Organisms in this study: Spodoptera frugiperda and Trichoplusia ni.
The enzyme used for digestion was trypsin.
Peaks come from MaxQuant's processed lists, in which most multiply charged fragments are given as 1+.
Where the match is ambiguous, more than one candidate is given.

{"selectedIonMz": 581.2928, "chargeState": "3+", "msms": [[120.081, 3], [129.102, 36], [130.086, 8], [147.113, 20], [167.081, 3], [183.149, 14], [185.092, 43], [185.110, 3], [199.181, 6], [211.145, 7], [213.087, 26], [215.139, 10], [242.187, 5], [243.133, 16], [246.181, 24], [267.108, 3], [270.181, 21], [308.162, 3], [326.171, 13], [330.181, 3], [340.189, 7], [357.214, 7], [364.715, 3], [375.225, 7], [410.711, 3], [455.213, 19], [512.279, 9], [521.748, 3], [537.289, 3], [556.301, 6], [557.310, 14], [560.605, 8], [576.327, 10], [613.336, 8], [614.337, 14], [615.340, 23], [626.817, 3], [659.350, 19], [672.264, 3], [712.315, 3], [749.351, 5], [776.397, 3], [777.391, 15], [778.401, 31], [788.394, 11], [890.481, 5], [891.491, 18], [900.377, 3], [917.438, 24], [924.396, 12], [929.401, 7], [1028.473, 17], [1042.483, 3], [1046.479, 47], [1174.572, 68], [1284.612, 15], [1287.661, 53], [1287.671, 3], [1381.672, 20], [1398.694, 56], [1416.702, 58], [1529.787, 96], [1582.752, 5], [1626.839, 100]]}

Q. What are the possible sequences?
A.
- DPLEIKEEEFHEVK	secure, 99%

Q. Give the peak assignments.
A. 147.113 = y1 | 246.181 = y2 | 375.225 = y3 | 512.279 = y4 | 659.350 = y5 | 330.181 = y5^2 | 788.394 = y6 | 917.438 = y7 | 1046.479 = y8 | 1174.572 = y9 | 1287.661 = y10 | 1416.702 = y11 | 1529.787 = y12 | 1626.839 = y13 | 213.087 = b2 | 326.171 = b3 | 455.213 = b4 | 129.102 = y1-H2O | 130.086 = y1-NH3 | 357.214 = y3-H2O | 1028.473 = y8-H2O | 1398.694 = y11-H2O | 308.162 = b3-H2O | 340.189 = b6-NH3^2 | 185.092 = a2 | 183.149 = int PL-CO | 211.145 = int PL | 215.139 = int LE-CO | 242.187 = int IK | 243.133 = int LE | 267.108 = int HE | 120.081 = imm. F